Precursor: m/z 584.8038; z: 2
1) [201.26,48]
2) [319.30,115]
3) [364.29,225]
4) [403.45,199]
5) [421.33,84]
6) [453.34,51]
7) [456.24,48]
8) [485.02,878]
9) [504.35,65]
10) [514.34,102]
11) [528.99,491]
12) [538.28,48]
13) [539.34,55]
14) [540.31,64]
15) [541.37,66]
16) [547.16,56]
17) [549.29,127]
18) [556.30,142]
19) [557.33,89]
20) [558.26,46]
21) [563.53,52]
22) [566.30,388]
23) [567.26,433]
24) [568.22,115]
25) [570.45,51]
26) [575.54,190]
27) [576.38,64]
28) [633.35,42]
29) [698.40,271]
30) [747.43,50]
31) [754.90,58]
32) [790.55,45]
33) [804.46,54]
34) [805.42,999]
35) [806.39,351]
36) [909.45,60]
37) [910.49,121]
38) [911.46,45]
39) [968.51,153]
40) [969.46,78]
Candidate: SLYPTADVFR
Match confidence: very strong, 98%
Elemental formula: C54H81N13O16; Precursor error: +0.5 ppm; Bond coverage: 5 of 9; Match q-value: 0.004; Source protein: Uncharacterized protein (CHLRE_16g695900v5, A0A2K3CS96); Position in protein: 98-107; Taxon: Chlamydomonas reinhardtii
Assigned peaks: b2 at 201.26, b3 at 364.29, y7^2 or y3-18 at 403.45, y3 at 421.33, y8^2 at 485.02, y9^2 at 541.37, precursor-18^2 at 575.54, b6 at 633.35, y7 at 805.42, y7+i at 806.39, y8 at 968.51, y8+i at 969.46

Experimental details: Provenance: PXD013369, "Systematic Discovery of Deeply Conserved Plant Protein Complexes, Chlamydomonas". The sample analysed here came from Chlamydomonas reinhardtii. Co-fractionation mass spectrometry (CF-MS) of Chlamydomonas reinhardtii native protein extracts, used to find conserved plant protein complexes. Whole-organism extract of strain UTEX 90 was separated by size exclusion and by ion exchange chromatography. An attempted nuclear extract of the cell-wall-less strain UTEX 2337 was separated by size exclusion. Each fraction was analysed by LC-MS/MS. The sample: run type: fraction series; material: whole cells; fraction: 50. Digestion enzyme: trypsin. The fragments were produced by CID. Low-resolution MS/MS; allow 0.5 m/z on fragment masses.